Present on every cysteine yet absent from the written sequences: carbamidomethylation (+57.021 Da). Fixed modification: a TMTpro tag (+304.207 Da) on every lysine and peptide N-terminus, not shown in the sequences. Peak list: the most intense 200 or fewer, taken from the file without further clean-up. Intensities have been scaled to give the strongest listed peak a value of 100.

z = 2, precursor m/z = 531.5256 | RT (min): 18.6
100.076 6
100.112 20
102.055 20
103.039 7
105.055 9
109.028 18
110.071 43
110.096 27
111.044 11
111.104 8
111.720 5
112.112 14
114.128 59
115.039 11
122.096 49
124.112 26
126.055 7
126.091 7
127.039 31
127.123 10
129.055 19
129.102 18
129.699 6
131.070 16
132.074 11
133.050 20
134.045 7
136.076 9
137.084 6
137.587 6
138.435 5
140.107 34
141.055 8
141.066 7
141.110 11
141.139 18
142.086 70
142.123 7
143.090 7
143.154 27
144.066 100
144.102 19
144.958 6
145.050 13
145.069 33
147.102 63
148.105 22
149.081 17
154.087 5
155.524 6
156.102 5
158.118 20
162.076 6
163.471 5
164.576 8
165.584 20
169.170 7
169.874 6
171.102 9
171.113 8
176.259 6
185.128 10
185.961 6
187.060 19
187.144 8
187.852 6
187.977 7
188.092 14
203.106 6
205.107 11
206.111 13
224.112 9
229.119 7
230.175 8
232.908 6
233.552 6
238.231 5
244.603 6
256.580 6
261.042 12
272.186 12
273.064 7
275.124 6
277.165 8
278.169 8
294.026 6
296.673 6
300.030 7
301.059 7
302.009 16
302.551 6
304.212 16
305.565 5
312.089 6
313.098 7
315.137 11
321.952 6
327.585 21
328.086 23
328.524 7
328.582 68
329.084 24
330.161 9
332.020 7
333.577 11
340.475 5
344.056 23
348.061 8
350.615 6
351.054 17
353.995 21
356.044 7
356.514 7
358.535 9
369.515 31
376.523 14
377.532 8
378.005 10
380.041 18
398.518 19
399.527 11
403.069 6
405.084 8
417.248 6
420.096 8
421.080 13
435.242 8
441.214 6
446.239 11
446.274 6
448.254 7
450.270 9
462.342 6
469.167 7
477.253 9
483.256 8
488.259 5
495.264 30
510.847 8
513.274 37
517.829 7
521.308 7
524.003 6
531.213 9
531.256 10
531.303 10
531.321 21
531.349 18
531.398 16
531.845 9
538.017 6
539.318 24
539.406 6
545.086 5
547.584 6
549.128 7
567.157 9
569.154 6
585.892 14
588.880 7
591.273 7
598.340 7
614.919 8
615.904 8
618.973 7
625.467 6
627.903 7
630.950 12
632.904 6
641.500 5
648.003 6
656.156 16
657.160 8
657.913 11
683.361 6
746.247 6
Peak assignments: none
Proposed sequence: no confident match

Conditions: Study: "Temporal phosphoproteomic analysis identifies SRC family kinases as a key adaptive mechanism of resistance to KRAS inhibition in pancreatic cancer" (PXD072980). The sample originates from Homo sapiens. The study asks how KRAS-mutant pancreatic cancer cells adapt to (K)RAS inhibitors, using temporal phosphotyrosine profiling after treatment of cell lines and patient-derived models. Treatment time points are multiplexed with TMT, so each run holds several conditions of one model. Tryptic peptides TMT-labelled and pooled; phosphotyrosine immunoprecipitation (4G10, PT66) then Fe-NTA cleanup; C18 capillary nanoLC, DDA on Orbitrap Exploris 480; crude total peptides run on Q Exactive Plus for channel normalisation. Conditions of this sample: strain: Panc 04.03; material: pancreatic cancer cells. The digesting enzyme was trypsin. Peptides were fragmented with HCD and the spectra were recorded on Orbitrap Exploris 480.